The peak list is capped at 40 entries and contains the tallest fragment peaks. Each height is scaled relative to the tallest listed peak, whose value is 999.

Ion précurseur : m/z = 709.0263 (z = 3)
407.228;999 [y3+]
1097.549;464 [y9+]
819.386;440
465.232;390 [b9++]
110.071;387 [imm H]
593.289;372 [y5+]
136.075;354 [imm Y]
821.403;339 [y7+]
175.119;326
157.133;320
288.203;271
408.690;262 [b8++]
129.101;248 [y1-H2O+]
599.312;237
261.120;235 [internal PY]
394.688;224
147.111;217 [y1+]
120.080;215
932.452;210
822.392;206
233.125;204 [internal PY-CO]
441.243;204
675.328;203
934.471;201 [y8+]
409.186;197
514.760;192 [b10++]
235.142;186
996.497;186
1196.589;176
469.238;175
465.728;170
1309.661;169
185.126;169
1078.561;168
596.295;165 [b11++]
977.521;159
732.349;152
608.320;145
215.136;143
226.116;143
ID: TPGHTQGHLVYLLDGEPYK - 90%
Mods: none
Formula: C97H145N25O29
Matched intensity: 49%
Taxon: Homo sapiens
Precursor neutral mass: 2124.057 Da
Order not fixed by the main ion series: T1-H8, L13-D14, G15-E16, P17-Y18

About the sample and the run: Organism: Homo sapiens. Dissociation method: HCD.